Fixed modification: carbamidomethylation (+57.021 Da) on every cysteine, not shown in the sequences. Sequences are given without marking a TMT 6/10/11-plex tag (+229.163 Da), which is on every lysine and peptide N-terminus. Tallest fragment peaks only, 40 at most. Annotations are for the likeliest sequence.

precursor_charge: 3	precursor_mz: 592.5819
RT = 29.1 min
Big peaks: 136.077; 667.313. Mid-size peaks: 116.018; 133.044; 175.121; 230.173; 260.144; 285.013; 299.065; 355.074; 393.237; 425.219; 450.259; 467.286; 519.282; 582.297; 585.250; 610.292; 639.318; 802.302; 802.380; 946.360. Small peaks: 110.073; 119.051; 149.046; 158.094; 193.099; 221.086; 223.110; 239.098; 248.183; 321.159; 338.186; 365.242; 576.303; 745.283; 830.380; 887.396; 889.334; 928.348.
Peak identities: y1 +R = 175.12, y2 +Y = 338.19, y3 +S = 425.22, y4 +C = 585.25, y5 +C = 745.28, y6 +G = 802.30, y7 +S = 889.33, y8 +G = 946.36, b1 +Y = 393.24, b2 +G = 450.26, b3 +C = 610.29, b4 +G = 667.31, b5 +Y = 830.38, b6 +G = 887.40, y1-NH3 = 158.09, y2-NH3 = 321.16, y8-H2O = 928.35, a1 = 365.24, a3 = 582.30, a4 = 639.32, a5 = 802.38, C(cam) immonium = 133.04, Y immonium = 136.08, tag ion = 230.17
Peptide call: YGCGYGSGCCSYR (very strong)
Modified residues: only the fixed ones
Elemental formula: C70[13C]4H107N20[15N]O24S3
Calculated monoisotopic mass: 1774.7065 Da
Error: +9.8 ppm
Share of listed intensity explained: 70%
Bond coverage: 12 of 12
Protein match: Keratin-associated protein 21-1 (Krtap21-1, Q925H4)
Protein positions: 109-121
Residues the ladder does not order: none

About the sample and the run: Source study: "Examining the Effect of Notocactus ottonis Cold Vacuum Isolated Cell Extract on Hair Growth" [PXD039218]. The protease used was trypsin. Acquired on Q Exactive with HCD.